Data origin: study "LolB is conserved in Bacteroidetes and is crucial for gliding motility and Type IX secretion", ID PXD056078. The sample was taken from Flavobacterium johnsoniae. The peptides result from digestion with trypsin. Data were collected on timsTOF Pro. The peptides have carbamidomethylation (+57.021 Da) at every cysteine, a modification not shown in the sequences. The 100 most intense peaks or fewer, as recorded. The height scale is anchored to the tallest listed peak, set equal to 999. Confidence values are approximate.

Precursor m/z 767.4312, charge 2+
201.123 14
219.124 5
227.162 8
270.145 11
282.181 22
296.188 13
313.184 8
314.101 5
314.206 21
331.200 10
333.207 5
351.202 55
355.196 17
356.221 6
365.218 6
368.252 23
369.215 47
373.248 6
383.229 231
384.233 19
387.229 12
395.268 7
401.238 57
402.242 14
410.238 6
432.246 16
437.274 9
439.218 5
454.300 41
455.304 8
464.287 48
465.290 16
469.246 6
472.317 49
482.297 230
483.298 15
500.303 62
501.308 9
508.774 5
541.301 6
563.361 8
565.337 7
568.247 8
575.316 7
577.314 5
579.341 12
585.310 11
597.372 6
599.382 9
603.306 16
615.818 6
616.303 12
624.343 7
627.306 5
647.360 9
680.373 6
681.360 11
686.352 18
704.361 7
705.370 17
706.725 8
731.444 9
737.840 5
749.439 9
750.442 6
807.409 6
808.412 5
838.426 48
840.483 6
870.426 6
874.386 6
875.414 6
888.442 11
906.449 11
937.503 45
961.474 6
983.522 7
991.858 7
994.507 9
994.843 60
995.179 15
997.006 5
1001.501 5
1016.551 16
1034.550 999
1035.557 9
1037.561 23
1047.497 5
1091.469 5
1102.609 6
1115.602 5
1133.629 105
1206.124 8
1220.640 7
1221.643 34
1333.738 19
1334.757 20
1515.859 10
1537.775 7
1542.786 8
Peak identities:
b2: 201.12
y3-H2O: 313.18
b3: 314.21
y3: 331.20
internal PVAS: 355.20
b4-H2O: 383.23
b4-H2O 13C: 384.23
b4: 401.24
b4 13C: 402.24
y4: 432.25
y9^2: 469.25
b5-H2O: 482.30
b5-H2O 13C: 483.30
b5: 500.30
b5 13C: 501.31
y10-H2O^2: 508.77
b6-H2O: 579.34
y6: 680.37
y8: 838.43
y9: 937.50
y10-H2O: 1016.55
y10: 1034.55
y10 13C: 1035.56
b11: 1102.61
y11-H2O: 1115.60
y11: 1133.63
y12: 1220.64
y13: 1333.74
Call: SILSVPVASTFTPSK
Estimated probability: 99%
Modified residues: none | Elemental formula: C70H116N16O22 | Monoisotopic mass: 1532.8450 Da | Mass error: +1.8 ppm | Matched intensity: 69% | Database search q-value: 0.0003 | Cleavage: one end was not made by the enzyme | Order not shown by the fragments: S1-I2, A8-S9, T10-F11, P13-K15